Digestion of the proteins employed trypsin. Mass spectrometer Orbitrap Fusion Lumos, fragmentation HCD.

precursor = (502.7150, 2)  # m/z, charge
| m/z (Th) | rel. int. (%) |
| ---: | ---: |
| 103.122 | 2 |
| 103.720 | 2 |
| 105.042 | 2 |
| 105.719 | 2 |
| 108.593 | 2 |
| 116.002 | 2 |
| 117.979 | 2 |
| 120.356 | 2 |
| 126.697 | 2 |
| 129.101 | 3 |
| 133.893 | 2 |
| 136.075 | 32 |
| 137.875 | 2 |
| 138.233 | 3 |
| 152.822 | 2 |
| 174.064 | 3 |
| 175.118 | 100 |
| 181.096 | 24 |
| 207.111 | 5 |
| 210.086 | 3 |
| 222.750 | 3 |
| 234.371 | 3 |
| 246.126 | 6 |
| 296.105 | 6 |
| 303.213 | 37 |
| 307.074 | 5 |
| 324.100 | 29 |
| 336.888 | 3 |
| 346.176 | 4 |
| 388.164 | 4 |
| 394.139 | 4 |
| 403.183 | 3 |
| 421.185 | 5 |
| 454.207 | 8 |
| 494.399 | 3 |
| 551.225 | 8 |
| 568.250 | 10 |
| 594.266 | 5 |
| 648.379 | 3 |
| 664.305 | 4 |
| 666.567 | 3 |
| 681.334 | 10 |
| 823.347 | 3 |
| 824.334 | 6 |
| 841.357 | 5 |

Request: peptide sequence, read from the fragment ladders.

Precursor m/z 502.7150, charge 2+, neutral mass 1003.415 Da.

y ladder (C-terminus first), start = water + proton (19.018):
y1 175.118: +156.100 = R
y2 303.213: +128.095 = K
y3 454.207: +150.994 = C(+47.98)
y4 568.250: +114.043 = N
y5 681.334: +113.084 = L/I
y6 841.357: +160.023 = C(+57.02)
Subtracting the last y ion from MH+: 163.07 = Y

b-ion series, N-terminus onward, starting at 1.007 (a proton):
b2 324.100: +323.093 = a mass that would fit C(+57.02) + Y
b4 551.225: +227.125 = a mass that would fit A + R, or L/I + N, or Q + V
Beyond the last b ion, up to the whole peptide (MH+, less water): 435.19 = a gap, not read here

The matched peptide is YC(cam)INC(triox)KR, calculated mass 1003.422 Da. The masses do not tell L from I, so that choice is not read from the ladders.

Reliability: 90%
Ions assigned:
immonium Y: 136.075
y1: 175.118
a2: 296.105
y2: 303.213
b2: 324.100
internal C(cam)IN: 388.164
internal NC(triox)K: 394.139
y6++: 421.185
y3: 454.207
b4: 551.225
y4: 568.250
y5-NH3: 664.305
y5: 681.334
y6-NH3: 824.334
y6: 841.357